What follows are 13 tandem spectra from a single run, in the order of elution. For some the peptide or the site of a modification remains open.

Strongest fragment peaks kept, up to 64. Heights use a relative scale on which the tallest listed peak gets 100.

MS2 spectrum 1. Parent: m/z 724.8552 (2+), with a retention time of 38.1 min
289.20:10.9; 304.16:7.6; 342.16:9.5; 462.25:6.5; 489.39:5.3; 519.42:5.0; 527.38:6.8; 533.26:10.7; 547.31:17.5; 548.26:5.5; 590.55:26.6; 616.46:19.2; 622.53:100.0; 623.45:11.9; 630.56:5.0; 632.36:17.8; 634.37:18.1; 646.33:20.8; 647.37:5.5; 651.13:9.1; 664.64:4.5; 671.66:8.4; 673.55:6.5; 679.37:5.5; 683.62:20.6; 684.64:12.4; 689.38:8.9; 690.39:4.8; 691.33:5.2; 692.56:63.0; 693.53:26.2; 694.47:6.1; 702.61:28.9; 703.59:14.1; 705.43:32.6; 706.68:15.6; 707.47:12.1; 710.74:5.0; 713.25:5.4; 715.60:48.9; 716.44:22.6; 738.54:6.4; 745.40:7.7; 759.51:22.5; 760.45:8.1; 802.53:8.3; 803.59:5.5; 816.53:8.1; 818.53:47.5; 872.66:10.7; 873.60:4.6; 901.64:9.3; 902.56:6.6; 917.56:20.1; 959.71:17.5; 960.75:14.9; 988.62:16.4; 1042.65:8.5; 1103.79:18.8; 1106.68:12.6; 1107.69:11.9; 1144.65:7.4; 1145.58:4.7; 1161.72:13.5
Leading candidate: FGHM(+15.99)SLIVNEER as its M+1 isotope
How sure: almost certain, 99%
Mods: oxidation on M4; Monoisotopic mass: 1446.6925 Da; Precursor neutral mass: 1447.696 Da (M+1 peak)
Matched peaks: 304.16 is y2 +ER, 547.31 is y4 +NE, 646.33 is y5 +V, 759.51 is y6 +I, 872.66 is y7 +L, 959.71 is y8 +S, 1106.68 is y9 +M(+15.99), 622.53 is y10++ +H, 651.13 is y11++ +G, 342.16 is b3 +FGH, 489.39 is b4 +M(+15.99), 689.38 is b6 +SL, 802.53 is b7 +I, 901.64 is b8 +V, 1144.65 is b10 +NE, 715.60 is prec-H2O++, 647.37 is y5 M+1, 690.39 is b6 M+1, 760.45 is y6 M+1, 803.59 is b7 M+1, 902.56 is b8 M+1, 1145.58 is b10 M+1

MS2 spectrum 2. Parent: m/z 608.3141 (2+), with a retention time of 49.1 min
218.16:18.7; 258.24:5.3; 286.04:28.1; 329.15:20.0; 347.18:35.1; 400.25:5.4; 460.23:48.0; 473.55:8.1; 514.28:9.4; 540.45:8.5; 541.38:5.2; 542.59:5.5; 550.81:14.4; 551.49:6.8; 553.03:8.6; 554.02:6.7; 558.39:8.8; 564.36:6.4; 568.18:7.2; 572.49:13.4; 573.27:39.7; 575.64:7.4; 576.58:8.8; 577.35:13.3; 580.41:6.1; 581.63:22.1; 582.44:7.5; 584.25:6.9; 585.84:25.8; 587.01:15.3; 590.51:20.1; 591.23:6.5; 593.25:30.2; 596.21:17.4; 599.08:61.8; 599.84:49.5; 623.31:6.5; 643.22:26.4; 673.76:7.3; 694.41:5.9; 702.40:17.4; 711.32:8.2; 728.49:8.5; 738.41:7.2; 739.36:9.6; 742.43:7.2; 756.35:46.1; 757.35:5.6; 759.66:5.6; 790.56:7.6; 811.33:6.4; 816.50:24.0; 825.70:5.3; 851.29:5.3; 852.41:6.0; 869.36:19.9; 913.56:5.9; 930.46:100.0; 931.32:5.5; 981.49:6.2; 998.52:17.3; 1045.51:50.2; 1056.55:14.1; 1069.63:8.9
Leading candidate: (+57.02)-LDNNEIIEAK
How sure: more likely than not, 70%
Precursor neutral mass: 1214.614 Da
Matched peaks: 218.16 is y2 +AK, 347.18 is y3 +E, 460.23 is y4 +I, 573.27 is y5 +I, 702.40 is y6 +E, 816.50 is y7 +N, 930.46 is y8 +N, 1045.51 is y9 +D, 286.04 is b2 +(+57.02)-LD, 400.25 is b3 +N, 514.28 is b4 +N, 643.22 is b5 +E, 756.35 is b6 +I, 869.36 is b7 +I, 998.52 is b8 +E, 1069.63 is b9 +A, 329.15 is y3-H2O, 738.41 is b6-H2O, 739.36 is b6-NH3, 852.41 is b7-NH3, 981.49 is b8-NH3, 258.24 is a2, 599.08 is prec-H2O++, 757.35 is b6 M+1, 931.32 is y8 M+1

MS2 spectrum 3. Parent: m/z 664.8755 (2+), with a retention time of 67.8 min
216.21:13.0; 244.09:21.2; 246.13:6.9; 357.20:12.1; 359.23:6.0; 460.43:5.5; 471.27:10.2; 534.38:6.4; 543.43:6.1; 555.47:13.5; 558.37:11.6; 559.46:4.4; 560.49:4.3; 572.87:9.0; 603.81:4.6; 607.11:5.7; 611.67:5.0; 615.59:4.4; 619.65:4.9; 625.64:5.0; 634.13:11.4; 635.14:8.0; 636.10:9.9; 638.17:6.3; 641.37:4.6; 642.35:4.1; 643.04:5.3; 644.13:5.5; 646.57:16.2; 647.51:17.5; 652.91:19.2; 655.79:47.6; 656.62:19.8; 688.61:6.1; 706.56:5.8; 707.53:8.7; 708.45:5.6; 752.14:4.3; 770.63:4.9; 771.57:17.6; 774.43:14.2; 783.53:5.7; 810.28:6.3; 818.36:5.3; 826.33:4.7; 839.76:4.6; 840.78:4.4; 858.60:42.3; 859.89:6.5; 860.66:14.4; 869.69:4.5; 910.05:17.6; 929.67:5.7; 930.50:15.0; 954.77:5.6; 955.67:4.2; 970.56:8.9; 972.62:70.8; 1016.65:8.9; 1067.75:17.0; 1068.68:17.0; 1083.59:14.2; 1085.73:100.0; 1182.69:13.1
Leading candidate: (+57.02)-SVINSDTPVIVK
How sure: more likely than not, 65%
Precursor neutral mass: 1327.736 Da
Matched peaks: 246.13 is y2 +VK, 359.23 is y3 +I, 555.47 is y5 +PV, 771.57 is y7 +DT, 858.60 is y8 +S, 972.62 is y9 +N, 1085.73 is y10 +I, 543.43 is y10++, 244.09 is b2 +(+57.02)-SV, 357.20 is b3 +I, 471.27 is b4 +N, 558.37 is b5 +S, 774.43 is b7 +DT, 970.56 is b9 +PV, 1083.59 is b10 +I, 1182.69 is b11 +V, 1067.75 is y10-H2O, 1068.68 is y10-NH3, 216.21 is a2, 655.79 is prec-H2O++, 559.46 is b5 M+1

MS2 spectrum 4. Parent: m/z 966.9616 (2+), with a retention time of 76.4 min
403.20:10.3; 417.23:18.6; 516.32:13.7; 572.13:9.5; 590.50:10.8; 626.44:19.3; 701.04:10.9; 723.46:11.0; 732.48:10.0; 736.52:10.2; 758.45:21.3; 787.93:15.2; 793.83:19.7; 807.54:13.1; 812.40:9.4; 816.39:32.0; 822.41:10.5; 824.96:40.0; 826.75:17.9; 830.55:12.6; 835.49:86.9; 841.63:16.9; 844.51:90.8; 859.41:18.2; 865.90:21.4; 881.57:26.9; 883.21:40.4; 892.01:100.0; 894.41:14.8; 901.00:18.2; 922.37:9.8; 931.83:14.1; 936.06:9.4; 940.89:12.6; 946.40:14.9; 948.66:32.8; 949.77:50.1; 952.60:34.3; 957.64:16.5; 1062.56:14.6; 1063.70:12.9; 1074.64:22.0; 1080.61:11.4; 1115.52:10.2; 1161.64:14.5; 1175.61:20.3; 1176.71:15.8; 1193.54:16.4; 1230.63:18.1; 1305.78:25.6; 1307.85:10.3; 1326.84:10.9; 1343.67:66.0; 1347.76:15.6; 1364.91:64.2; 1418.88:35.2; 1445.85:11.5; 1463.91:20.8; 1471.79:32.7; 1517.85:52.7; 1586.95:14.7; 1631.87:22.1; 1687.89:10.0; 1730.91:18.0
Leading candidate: (+57.02)-TEDINQTKQDIQDTLN
How sure: more likely than not, 70%
Precursor neutral mass: 1931.909 Da
Matched peaks: 590.50 is y5, 946.40 is y8 +QDI, 1074.64 is y9 +K, 1175.61 is y10 +T, 403.20 is b3 +(+57.02)-TED, 516.32 is b4 +I, 758.45 is b6 +NQ, 859.41 is b7 +T, 1115.52 is b9 +KQ, 1230.63 is b10 +D, 1343.67 is b11 +I, 1471.79 is b12 +Q, 736.52 is b12++, 1586.95 is b13 +D, 1687.89 is b14 +T, 844.51 is b14++, 901.00 is b15++ +L, 1176.71 is y10 M+1

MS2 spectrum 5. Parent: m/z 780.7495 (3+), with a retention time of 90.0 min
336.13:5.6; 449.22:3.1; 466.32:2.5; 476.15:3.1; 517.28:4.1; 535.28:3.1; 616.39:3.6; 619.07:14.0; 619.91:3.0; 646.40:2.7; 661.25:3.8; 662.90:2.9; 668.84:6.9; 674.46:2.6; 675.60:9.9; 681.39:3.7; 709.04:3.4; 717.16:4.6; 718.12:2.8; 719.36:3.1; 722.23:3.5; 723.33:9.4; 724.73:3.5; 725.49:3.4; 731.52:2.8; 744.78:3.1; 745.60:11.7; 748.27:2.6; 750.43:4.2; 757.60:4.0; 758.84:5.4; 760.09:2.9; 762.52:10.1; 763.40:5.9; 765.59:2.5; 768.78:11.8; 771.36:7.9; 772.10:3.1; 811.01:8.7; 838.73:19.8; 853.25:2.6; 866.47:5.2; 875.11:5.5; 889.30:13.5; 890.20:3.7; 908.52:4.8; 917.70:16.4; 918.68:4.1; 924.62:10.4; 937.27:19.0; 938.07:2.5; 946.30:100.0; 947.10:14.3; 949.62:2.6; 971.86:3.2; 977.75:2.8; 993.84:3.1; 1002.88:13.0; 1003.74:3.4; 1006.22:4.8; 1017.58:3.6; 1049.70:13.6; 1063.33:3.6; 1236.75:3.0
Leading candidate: GDYLGGTVQVIPHITNEIKER as its M+1 isotope
How sure: more likely than not, 75%
Other candidates: GDYLGGTVQVIPHITN(+0.98)EIKER [less likely, 20%]
A deamidated peptide is hard to tell from a heavier isotope of the unmodified one.
Precursor neutral mass: 2339.227 Da (M+1 peak)
Matched peaks (top candidate): 674.46 is y5, 1236.75 is y10, 619.07 is y10++, 675.60 is y11++ +I, 838.73 is y14++ +VQV, 917.70 is y16++ +GT, 946.30 is y17++ +G, 1002.88 is y18++ +L, 723.33 is y19+++ +Y, 336.13 is b3 +GDY, 449.22 is b4 +L, 937.27 is y17-H2O++, 646.40 is b7-H2O

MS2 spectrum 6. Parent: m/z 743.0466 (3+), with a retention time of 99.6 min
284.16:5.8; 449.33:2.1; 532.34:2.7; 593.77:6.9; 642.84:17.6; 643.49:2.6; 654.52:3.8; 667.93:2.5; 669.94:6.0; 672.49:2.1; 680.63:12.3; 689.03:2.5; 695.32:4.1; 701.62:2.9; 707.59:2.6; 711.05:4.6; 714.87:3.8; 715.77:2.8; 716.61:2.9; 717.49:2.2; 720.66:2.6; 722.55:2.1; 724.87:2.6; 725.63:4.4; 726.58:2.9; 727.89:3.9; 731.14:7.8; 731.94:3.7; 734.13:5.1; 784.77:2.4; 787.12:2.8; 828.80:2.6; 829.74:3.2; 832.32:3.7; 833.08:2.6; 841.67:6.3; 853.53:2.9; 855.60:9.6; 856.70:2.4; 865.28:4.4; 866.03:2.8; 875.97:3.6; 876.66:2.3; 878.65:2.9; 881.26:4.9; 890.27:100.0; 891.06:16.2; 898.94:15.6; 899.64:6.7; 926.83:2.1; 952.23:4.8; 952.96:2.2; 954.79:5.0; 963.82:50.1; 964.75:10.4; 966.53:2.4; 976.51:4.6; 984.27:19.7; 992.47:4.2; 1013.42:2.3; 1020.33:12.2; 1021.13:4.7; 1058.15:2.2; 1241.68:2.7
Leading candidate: STIFPNFIGHTFAVYD(+57.02)GRK
How sure: about even, 60%
Other candidates: STIFPNFIGHTFAVYDGRK(+57.02) [less likely, 10%]
The doubt is over which residue is modified.
Precursor neutral mass: 2226.118 Da
Matched peaks (top candidate): 532.34 is y4, 695.32 is y5 +Y, 654.52 is y11++, 711.05 is y12++ +I, 841.67 is y14++ +NF, 890.27 is y15++ +P, 963.82 is y16++ +F, 642.84 is y16+++, 1020.33 is y17++ +I, 680.63 is y17+++, 449.33 is b4, 284.16 is b3-H2O

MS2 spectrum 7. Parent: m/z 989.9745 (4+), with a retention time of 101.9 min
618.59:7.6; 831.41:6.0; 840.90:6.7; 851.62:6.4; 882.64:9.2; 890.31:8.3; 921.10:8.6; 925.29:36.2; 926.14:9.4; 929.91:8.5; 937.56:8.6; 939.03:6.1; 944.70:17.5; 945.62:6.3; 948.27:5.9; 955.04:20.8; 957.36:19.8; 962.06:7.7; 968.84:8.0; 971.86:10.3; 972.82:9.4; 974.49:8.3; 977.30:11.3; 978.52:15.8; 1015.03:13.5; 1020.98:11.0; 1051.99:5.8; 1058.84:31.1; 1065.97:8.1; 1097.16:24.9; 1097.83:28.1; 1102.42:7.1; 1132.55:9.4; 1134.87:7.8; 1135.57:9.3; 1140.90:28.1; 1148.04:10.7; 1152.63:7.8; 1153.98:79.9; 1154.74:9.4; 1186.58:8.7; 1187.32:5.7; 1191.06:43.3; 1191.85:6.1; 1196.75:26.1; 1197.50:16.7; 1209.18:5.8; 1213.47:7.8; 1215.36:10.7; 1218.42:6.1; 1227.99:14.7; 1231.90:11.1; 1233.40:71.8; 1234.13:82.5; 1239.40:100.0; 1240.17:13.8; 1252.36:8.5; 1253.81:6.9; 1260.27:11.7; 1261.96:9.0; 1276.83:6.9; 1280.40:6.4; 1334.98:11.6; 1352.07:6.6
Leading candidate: IQQQGLDLQTYFQISGQDETQLREQM(+15.99)KDDAEQR as its M+1 isotope
How sure: about even, 45%
Other candidates: IQQQGLDLQTYFQISGQ(+0.98)DETQLREQM(+15.99)KDDAEQR [less likely, 20%]; IQQQGLDLQTYFQ(+0.98)ISGQDETQLREQM(+15.99)KDDAEQR [less likely, 5%]
Precursor neutral mass: 3955.869 Da (M+1 peak)
Matched peaks (top candidate): 1140.90 is y19++, 1334.98 is y22++ +FQI, 890.31 is y22+++, 944.70 is y23+++ +Y, 1020.98 is y25+++ +QT, 1058.84 is y26+++ +L, 1153.98 is y29+++ +GLD, 1239.40 is y31+++ +QQ, 882.64 is y14++ or b15++

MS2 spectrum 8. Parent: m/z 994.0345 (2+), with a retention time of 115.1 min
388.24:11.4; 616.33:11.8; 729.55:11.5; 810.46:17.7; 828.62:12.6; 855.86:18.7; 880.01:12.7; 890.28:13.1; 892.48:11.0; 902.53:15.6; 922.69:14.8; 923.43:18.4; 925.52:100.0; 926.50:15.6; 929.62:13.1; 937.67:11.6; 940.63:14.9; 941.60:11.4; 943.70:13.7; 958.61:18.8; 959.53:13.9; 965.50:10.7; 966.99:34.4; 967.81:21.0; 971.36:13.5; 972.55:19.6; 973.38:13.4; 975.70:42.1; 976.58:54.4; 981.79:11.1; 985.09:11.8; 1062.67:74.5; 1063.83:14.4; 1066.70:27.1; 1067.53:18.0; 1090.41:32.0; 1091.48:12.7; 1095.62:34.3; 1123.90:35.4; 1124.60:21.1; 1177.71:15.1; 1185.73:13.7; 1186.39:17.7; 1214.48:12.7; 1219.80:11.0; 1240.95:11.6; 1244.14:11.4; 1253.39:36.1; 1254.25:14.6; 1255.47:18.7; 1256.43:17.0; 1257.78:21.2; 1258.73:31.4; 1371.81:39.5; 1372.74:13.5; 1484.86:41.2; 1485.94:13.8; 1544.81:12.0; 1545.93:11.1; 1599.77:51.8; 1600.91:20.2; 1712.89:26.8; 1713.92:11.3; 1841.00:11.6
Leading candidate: YIFTERN(+0.98)GIYIIDLQK
How sure: almost certain, 99%
Mods: deamidation on N7; Monoisotopic mass: 1986.0462 Da; Precursor neutral mass: 1986.054 Da
Matched peaks: 388.24 is y3 +LQK, 616.33 is y5 +ID, 729.55 is y6 +I, 892.48 is y7 +Y, 1062.67 is y9 +GI, 1177.71 is y10 +N(+0.98), 810.46 is b6, 925.52 is b7 +N(+0.98), 1095.62 is b9 +GI, 1258.73 is b10 +Y, 1371.81 is b11 +I, 1484.86 is b12 +I, 1599.77 is b13 +D, 1712.89 is b14 +L, 1841.00 is b15 +Q, 965.50 is b8-NH3, 985.09 is prec-H2O++, 926.50 is b7 M+1, 1063.83 is y9 M+1, 1372.74 is b11 M+1, 1485.94 is b12 M+1, 1600.91 is b13 M+1, 1713.92 is b14 M+1

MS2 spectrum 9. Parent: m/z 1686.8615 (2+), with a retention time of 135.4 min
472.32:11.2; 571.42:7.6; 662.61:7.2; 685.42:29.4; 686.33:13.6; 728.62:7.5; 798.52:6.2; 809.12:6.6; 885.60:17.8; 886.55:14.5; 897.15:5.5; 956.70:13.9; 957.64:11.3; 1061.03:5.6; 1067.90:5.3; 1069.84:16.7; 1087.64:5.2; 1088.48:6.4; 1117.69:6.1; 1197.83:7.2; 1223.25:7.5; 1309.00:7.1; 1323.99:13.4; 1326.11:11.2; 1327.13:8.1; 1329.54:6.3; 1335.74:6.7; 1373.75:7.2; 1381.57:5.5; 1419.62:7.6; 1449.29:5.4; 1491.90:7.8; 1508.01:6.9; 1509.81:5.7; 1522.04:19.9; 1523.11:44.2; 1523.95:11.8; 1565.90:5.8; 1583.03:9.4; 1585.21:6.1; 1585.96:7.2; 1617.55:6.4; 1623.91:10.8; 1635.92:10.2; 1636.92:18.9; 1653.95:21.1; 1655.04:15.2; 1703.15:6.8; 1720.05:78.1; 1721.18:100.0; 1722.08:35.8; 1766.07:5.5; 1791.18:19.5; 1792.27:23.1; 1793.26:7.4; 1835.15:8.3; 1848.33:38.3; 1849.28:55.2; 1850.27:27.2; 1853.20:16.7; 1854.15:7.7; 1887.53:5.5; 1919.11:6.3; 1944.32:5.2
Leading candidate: ANSNLLN(+0.98)GVTVDYYGAPTPVQQLASINVPEAR
How sure: about even, 60%
Other candidates: ANSN(+0.98)LLNGVTVDYYGAPTPVQQLASINVPEAR [less likely, 15%]; AN(+0.98)SNLLNGVTVDYYGAPTPVQQLASINVPEAR [less likely, 10%]
The doubt is over which residue is modified.
Precursor neutral mass: 3371.708 Da
Matched peaks (top candidate): 472.32 is y4, 571.42 is y5 +V, 685.42 is y6 +N, 798.52 is y7 +I, 885.60 is y8 +S, 956.70 is y9 +A, 1069.84 is y10 +L, 1197.83 is y11 +Q, 1326.11 is y12 +Q, 1522.04 is y14 +PV, 1720.05 is y16 +PT, 1791.18 is y17 +A, 1848.33 is y18 +G, 1087.64 is y20++ +YY, 728.62 is b7, 1583.03 is b15, 1653.95 is b16 +A, 1309.00 is y12-NH3, 1703.15 is y16-NH3, 1067.90 is b11-NH3, 1508.01 is b14-H2O, 1565.90 is b15-NH3, 1635.92 is b16-H2O, 1636.92 is b16-NH3, 1835.15 is b18-NH3, 686.33 is y6 M+1, 1327.13 is y12 M+1, 1655.04 is b16 M+1, 1721.18 is y16 M+1, 1792.27 is y17 M+1

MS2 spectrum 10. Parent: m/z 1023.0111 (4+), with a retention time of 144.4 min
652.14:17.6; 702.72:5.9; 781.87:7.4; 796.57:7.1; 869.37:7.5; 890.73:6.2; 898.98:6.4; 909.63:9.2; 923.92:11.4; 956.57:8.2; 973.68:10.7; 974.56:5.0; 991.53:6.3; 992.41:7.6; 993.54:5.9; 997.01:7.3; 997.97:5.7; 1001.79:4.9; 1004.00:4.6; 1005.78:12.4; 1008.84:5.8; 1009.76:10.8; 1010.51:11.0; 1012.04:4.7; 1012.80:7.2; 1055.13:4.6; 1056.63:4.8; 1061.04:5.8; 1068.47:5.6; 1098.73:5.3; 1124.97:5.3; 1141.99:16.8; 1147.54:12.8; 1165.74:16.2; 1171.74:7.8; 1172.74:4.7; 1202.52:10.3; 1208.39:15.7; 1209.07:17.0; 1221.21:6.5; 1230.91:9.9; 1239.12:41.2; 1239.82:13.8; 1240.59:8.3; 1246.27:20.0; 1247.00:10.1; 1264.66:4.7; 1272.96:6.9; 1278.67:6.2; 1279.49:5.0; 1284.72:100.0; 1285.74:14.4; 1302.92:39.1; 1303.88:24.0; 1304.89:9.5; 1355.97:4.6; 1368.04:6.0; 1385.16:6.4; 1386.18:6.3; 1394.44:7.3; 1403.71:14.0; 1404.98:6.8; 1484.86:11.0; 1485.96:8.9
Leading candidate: THDIEAEIFDLAEKPLN(+0.98)QLDFSGTTPSIDEIKQNMK
How sure: less likely, 35%
Other candidates: THDIEAEIFDLAEKPLNQ(+0.98)LDFSGTTPSIDEIKQNMK [less likely, 20%]; THDIEAEIFDLAEKPLNQLDFSGTTPSIDEIKQNMK as its M+1 isotope [less likely, 10%]; THDIEAEIFDLAEKPLNQLDFSGTTPSIDEIKQN(+0.98)MK [less likely, 10%]
Precursor neutral mass: 4088.015 Da
Matched peaks (top candidate): 890.73 is y7, 1005.78 is y8 +D, 1302.92 is y11 +PSI, 652.14 is y11++, 1012.80 is y18++, 1239.12 is y22++, 1368.04 is y24++ +EK, 973.68 is y26+++ +LA, 1141.99 is y30+++, 1165.74 is y31+++ +A, 1246.27 is y33+++ +IE, 796.57 is b7, 909.63 is b8 +I, 1056.63 is b9 +F, 1171.74 is b10 +D, 1355.97 is b12 +LA, 1484.86 is b13 +E, 1147.54 is b20++, 1221.21 is b21++ +F, 1284.72 is b11 or y34+++, 1172.74 is b10 M+1, 1303.88 is y11 M+1, 1485.96 is b13 M+1

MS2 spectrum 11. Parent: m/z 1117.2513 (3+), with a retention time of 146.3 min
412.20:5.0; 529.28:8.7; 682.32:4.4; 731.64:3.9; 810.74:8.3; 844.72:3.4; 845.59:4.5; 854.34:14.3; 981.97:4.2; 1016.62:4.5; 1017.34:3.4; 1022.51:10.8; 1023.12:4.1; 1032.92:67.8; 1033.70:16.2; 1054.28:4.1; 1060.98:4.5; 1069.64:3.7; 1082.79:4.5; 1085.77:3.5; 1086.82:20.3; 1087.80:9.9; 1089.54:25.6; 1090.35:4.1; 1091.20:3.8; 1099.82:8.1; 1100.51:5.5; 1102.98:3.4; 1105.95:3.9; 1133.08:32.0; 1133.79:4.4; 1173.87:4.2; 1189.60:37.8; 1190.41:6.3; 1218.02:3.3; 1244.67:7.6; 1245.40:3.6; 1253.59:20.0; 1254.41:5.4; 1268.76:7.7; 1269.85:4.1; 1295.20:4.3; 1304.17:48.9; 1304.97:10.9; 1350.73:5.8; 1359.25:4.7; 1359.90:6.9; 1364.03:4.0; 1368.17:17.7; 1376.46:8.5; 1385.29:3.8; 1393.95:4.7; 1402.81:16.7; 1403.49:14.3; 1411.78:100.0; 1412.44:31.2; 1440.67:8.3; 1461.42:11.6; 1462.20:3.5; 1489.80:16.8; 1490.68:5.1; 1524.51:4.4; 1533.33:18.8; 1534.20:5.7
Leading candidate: (+57.02)-DLSGVSQTQISLPFISAGENGPLHLEVNLTR
How sure: less likely, 35%
Precursor neutral mass: 3348.732 Da
Matched peaks: 810.74 is y15++, 854.34 is y16++ +S, 1032.92 is y19++ +PFI, 1089.54 is y20++ +L, 1133.08 is y21++ +S, 1189.60 is y22++ +I, 1304.17 is y24++ +TQ, 1368.17 is y25++ +Q, 1022.51 is y29+++, 529.28 is b5, 412.20 is b4-H2O, 1268.76 is b12-H2O, 1253.59 is b24++ or y23++, 1269.85 is b12-H2O M+1

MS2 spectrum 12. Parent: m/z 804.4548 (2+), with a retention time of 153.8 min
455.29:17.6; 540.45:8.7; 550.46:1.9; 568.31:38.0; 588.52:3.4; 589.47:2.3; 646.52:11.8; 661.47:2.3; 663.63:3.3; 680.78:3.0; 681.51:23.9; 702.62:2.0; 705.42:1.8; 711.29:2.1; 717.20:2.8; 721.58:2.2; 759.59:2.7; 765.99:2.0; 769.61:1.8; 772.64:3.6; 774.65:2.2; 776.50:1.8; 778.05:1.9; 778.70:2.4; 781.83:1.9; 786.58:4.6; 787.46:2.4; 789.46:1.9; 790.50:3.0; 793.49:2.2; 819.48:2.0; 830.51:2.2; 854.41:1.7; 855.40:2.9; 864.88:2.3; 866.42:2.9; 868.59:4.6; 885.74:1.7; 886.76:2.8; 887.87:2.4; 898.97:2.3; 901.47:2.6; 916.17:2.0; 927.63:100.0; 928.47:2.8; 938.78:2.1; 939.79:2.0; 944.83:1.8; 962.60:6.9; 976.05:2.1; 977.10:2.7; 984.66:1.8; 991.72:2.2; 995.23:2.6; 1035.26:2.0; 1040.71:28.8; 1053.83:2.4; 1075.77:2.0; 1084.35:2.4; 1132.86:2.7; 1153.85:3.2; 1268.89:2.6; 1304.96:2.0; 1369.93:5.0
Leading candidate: (+26.02)-VLTDILPAIDNIER
How sure: highly likely, 90%
Mods: an acetaldehyde adduct on the N-terminus; Monoisotopic mass: 1606.8930 Da; Precursor neutral mass: 1606.895 Da
Matched peaks: 646.52 is y5, 759.59 is y6 +I, 830.51 is y7 +A, 927.63 is y8 +P, 1040.71 is y9 +L, 1153.85 is y10 +I, 1268.89 is y11 +D, 1369.93 is y12 +T, 455.29 is b4, 568.31 is b5 +I, 681.51 is b6 +L, 778.70 is b7 +P, 962.60 is b9 +AI, 663.63 is b6-H2O, 540.45 is a5, 928.47 is y8 M+1

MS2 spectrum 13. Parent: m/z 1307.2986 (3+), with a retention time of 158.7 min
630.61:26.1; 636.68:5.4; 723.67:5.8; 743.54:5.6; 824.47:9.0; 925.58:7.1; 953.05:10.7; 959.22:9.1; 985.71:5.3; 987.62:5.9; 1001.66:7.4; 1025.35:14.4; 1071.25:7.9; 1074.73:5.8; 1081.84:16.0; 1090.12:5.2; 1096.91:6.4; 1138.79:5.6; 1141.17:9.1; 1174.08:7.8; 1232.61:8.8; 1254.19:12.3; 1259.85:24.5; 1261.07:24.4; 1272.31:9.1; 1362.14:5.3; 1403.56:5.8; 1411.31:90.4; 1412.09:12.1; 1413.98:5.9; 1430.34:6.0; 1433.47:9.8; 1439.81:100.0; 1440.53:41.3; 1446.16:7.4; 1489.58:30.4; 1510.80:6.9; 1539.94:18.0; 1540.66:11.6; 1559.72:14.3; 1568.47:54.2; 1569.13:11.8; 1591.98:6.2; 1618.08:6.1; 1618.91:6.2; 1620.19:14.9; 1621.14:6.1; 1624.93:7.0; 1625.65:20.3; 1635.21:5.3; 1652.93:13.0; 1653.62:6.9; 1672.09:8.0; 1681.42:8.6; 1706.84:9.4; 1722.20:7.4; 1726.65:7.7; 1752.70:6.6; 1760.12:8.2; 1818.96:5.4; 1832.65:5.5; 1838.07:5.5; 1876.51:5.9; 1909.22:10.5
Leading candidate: GVSVEAELGTVGGQEDDVVADGIIYADPKEC(+57.02)Q(+0.98)ELVEK
How sure: about even, 50%
Other candidates: GVSVEAELGTVGGQ(+0.98)EDDVVADGIIYADPKEC(+57.02)QELVEK [less likely, 10%]
The doubt is over which residue is modified.
Precursor neutral mass: 3918.874 Da
Matched peaks (top candidate): 1254.19 is y22++, 1411.31 is y25++ +GQE, 1439.81 is y26++ +G, 1489.58 is y27++ +V, 1539.94 is y28++ +T, 1568.47 is y29++ +G, 1624.93 is y30++ +L, 1818.96 is y15-NH3, 824.47 is b9-H2O, 925.58 is b10-H2O, 1510.80 is b16-H2O, 1625.65 is b17-H2O, 1559.72 is y29-NH3++ or y29-H2O++

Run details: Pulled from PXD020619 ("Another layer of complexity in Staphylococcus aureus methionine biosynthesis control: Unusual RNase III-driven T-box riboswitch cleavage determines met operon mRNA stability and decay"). Source organism: Staphylococcus aureus subsp. aureus str. Newman. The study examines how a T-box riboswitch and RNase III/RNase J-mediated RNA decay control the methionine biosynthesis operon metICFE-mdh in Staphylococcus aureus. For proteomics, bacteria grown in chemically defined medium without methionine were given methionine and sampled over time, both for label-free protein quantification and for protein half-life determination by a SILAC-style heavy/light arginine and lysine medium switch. Protease used: trypsin. Fragmented by CID. Fragments were measured at unit resolution, so match them within 0.5 m/z.